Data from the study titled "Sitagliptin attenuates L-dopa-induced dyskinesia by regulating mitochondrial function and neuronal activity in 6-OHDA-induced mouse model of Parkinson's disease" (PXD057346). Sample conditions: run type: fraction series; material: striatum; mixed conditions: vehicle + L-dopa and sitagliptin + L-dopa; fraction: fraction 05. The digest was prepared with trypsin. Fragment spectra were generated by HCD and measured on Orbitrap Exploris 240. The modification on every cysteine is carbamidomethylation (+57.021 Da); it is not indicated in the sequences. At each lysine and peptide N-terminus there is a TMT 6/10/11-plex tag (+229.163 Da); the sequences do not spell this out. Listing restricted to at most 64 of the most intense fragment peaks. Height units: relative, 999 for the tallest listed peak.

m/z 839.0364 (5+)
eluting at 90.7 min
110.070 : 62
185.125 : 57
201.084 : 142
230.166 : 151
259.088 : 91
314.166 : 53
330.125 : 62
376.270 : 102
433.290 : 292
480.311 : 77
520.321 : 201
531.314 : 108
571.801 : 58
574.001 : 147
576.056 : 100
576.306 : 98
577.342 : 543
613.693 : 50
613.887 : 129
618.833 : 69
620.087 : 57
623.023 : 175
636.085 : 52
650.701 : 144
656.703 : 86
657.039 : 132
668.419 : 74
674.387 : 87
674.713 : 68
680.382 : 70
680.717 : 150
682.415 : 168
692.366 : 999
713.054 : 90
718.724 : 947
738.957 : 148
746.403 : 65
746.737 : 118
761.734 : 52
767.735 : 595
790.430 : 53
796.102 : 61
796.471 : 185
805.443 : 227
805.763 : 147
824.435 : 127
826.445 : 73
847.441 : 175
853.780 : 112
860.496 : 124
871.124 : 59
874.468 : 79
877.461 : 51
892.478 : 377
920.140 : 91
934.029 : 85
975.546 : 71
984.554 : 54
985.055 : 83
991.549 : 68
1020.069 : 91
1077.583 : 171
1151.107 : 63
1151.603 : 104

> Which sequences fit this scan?
#1 TIGTKPVAHIDQFTADM[Oxidation]LGSAELAEEVSLN[Deamidated]GSGK (99%)

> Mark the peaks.
y(1)	376.270
y(2)	433.290
y(3)	520.321
y(4)	577.342
y(5)	692.366
y(6)	805.443
y(7)	892.478
y(8)	991.549
b(5)++	480.311
b(8)++	613.887
b(9)++	682.415
b(10)++	738.957
b(11)++	796.471
b(11)+++	531.314
b(12)++	860.496
b(12)+++	574.001
b(13)++	934.029
b(13)+++	623.023
b(14)++	984.554
b(14)+++	656.703
b(15)++	1020.069
b(15)+++	680.382
b(16)++	1077.583
b(16)+++	718.724
b(17)++	1151.107
b(17)+++	767.735
b(19)+++	824.435
b(22)+++	920.140
y(7)-H2O	874.468
b(14)-H2O++	975.546
int(LA)	185.125
int(AE)	201.084
int(EE)	259.088
int(AEL)	314.166
int(AEE)	330.125
H immonium	110.070
tag ion	230.166
b(14)+++ M+1	657.039
b(15)+++ M+1	680.717
b(14)++ M+1	985.055
b(17)++ M+1	1151.603

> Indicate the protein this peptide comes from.
T-complex protein 1 subunit delta (Cct4, P80315), residues 339 to 372.

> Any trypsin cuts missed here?
There are none.

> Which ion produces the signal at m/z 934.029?
That peak, m/z 934.029, is b(13)++: the first 13 residues (TIGTKPVAHIDQF), charge 2+.

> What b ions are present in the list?
b5, b8, b9, b10, b11, b12, b13, b14, b15, b16, b17, b19 and b22.